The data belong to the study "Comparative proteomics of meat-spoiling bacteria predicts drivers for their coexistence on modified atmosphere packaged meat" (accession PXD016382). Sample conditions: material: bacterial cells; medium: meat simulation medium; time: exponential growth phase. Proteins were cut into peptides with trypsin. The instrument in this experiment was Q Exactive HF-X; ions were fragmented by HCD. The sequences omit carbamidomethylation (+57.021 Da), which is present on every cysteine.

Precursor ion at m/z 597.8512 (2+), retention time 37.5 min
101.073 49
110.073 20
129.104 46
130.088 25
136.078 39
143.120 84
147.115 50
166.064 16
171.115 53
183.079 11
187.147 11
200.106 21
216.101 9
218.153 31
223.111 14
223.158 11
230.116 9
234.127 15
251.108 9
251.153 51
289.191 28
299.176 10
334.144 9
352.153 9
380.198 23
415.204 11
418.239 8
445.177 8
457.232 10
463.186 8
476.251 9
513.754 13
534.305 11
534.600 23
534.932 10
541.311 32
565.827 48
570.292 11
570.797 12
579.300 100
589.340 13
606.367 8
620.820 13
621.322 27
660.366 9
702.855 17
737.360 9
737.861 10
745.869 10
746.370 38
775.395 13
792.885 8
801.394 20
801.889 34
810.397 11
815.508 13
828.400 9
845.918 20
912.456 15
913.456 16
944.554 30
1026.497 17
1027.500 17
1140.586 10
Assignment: LHELLINSQK
Match probability: 90%
Modifications: none
Chemical formula: C53H91N15O16
Mass error: +9.2 ppm
Intensity explained: 28%
Cleavages seen: 6 of 9
Observed mass: 1193.688 Da
Marked peaks: 101.073 is Imm-Q; 110.073 is Imm-H; 129.104 is y1-H2O+; 130.088 is y1-NH3+; 147.115 is y1+; 223.158 is a2+; 251.153 is b2+; 380.198 is b3+; 476.251 is y4+; 541.311 is y9++; 589.340 is y5+; 606.367 is b5+; 815.508 is y7+; 944.554 is y8+